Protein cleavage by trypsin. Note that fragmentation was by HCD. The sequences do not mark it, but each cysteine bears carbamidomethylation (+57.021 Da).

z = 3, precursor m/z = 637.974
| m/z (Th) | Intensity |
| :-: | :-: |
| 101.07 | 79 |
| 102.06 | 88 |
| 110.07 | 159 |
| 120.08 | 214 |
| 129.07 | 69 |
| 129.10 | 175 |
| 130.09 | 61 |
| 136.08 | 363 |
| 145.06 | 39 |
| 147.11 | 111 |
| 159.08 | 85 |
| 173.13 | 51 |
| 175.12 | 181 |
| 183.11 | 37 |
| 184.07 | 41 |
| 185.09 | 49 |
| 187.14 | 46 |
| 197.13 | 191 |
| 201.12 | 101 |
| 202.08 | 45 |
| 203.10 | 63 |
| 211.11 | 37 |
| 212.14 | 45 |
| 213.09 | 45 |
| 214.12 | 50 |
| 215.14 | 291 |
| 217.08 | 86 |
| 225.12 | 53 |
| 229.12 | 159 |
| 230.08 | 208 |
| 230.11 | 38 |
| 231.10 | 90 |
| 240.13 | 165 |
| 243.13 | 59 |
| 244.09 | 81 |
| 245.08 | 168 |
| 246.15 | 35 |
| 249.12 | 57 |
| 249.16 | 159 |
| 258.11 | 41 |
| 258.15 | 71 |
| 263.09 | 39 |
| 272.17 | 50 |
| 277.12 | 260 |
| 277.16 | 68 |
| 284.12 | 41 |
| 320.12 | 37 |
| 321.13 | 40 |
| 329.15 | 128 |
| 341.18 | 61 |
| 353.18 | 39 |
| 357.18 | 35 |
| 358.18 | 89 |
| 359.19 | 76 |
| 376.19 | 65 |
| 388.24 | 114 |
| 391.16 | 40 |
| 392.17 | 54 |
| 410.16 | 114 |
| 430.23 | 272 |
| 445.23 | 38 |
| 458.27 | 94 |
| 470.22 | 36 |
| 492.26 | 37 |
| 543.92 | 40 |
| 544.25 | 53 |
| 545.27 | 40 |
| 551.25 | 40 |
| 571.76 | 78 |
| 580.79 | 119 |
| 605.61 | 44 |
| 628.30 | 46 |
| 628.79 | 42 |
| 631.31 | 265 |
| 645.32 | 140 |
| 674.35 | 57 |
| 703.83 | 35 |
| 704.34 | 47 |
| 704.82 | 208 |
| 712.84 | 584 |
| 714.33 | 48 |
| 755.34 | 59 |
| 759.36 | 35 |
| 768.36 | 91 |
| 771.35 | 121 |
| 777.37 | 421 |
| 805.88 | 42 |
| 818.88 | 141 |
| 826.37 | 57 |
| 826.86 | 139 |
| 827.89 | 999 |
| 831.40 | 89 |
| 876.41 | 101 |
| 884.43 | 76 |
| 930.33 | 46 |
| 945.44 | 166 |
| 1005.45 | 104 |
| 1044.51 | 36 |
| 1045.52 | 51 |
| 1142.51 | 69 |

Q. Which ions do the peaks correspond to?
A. 175.12: y1 | 388.24: y3 | 445.23: y7++ | 545.27: y9++ | 580.79: y10++ | 631.31: y11++ | 712.84: y12++ | 777.37: y13++ | 827.89: y14++ | 884.43: y15++ | 145.06: b2 | 258.15: b3 | 359.19: b4 | 243.13: y4-H2O++ | 703.83: y12-H2O++ | 768.36: y13-H2O++ | 818.88: y14-H2O++ | 240.13: b3-H2O | 341.18: b4-H2O | 876.41: b9-H2O | 1005.45: b10-H2O | 102.06: immonium E | 136.08: immonium Y

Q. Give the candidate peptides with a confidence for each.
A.
  GSITEYTAAEEKEDGRR: very strong, 99%

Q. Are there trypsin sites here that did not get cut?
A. Number missed: 2, directly after K12 and R16.